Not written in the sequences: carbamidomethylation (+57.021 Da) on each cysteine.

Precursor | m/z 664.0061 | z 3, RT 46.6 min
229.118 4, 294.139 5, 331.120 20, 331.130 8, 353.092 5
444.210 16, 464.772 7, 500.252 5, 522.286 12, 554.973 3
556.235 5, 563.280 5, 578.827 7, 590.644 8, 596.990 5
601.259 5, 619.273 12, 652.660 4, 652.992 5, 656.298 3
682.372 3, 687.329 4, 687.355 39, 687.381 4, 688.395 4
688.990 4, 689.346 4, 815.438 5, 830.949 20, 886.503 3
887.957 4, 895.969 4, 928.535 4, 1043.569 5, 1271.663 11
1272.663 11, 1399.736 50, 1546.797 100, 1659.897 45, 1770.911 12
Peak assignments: 1546.797 = y14; 1399.736 = y13; 1659.897 = y15; 687.355 = y7; 331.120 = b3; 444.210 = b4; 522.286 = y10++; 1770.911 = y16-NH3; 1272.663 = y12 13C; 1271.663 = y12; 464.772 = y9++; 578.827 = y11++; 1043.569 = y10; 928.535 = y9; 229.118 = internal DL
Call: DSQLFQDLDLKPMGGAVR (strong, 90%)
Formula: C86H140N24O28S; Calculated mass: 1988.9990 Da; Share of listed intensity explained: 71%; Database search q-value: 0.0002; From protein: Biotin synthase (bioB, B8H640); Measured neutral mass: 1988.996 Da; Specificity: one end was not made by the enzyme

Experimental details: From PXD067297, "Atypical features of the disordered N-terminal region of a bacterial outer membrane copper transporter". The origin of the sample is Caulobacter vibrioides NA1000. Sample details: strain: NA1000; medium: PYE. The proteins had been digested by trypsin. Instrument = timsTOF Pro.